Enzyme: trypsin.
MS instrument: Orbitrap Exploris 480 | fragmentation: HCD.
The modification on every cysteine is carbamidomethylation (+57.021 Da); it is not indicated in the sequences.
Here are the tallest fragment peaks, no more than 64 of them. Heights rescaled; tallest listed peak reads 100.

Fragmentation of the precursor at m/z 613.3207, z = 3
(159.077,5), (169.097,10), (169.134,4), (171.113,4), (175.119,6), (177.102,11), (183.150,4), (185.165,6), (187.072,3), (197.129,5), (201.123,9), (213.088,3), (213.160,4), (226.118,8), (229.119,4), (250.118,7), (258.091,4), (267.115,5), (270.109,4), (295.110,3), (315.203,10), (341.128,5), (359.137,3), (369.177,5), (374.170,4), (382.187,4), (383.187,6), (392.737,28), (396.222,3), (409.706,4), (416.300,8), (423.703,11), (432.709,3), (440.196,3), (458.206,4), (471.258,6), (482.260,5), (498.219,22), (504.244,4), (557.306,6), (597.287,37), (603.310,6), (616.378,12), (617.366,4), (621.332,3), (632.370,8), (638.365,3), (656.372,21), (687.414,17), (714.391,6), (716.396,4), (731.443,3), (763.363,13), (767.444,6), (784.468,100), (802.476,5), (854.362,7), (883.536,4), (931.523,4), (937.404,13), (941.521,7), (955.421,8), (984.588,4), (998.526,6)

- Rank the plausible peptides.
  VPDGLDPCTVPAAELRK
Confidence: 0.98

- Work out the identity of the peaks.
  169.097 is int PA, 169.134 is a2, 171.113 is int GL, 197.129 is b2, 201.123 is int TV, 213.088 is int PD, 229.119 is int LD, 258.091 is int PC, 270.109 is int PDG, 341.128 is int PCT-H2O, 359.137 is int PCT, 369.177 is b4, 392.737 is y7++, 416.300 is y3, 458.206 is int PCTV, 482.260 is b5, 498.219 is int PDGLD, 597.287 is b6, 616.378 is y5, 621.332 is y11++, 638.365 is int PAAELR, 687.414 is y6, 767.444 is y7-NH3, 784.468 is y7, 883.536 is y8, 937.404 is b9-H2O, 955.421 is b9, 984.588 is y9

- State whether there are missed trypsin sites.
  Missed cleavage count: 1; located after R16.

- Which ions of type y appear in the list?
  y3, y5, y6, y7, y8, y9 and y11.

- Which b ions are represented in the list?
  b2, b4, b5, b6 and b9.